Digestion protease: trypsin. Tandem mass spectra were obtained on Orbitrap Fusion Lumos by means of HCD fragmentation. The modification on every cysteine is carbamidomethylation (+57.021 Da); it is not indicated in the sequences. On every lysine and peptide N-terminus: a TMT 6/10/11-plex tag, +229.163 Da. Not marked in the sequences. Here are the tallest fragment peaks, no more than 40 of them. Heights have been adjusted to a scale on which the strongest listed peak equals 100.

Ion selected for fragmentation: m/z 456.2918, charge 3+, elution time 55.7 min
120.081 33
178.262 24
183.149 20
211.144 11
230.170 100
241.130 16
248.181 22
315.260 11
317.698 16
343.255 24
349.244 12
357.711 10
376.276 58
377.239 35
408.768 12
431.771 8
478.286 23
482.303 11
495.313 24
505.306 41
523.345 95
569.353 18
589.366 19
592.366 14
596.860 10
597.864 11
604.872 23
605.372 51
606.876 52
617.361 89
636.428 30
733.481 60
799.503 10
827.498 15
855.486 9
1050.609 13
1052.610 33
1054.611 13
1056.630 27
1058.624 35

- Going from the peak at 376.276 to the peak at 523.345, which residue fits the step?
  The spacing comes out at 147.069. That corresponds to phenylalanine (F), residue mass 147.068.

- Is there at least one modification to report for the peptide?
  Nope.

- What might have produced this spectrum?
  FTRPLFK
Confidence in the match: very high

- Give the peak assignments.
  376.276 = y1, 523.345 = y2, 636.428 = y3, 733.481 = y4, 377.239 = b1, 478.286 = b2, 317.698 = b3^2, 617.361 = b3-NH3, 357.711 = b4-NH3^2, 827.498 = b5-NH3, 349.244 = a1, 183.149 = PL-CO internal, 211.144 = PL internal, 120.081 = F immonium, 230.170 = intact tag